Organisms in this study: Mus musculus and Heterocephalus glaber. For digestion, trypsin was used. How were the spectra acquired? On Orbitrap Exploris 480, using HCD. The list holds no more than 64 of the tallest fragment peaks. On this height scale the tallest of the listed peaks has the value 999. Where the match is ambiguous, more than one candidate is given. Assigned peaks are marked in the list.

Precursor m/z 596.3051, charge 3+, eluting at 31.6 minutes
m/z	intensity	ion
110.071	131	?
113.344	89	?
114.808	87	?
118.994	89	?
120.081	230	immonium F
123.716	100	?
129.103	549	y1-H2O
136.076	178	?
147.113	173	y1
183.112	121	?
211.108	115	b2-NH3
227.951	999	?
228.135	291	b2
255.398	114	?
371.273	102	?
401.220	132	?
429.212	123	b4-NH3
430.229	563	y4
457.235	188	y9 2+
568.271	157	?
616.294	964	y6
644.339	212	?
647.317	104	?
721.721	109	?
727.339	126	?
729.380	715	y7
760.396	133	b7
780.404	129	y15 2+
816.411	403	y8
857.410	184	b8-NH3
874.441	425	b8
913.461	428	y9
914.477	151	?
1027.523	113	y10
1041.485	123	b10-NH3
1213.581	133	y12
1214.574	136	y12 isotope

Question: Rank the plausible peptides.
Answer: LNAFKADNPSLGEGPEK, probability 99%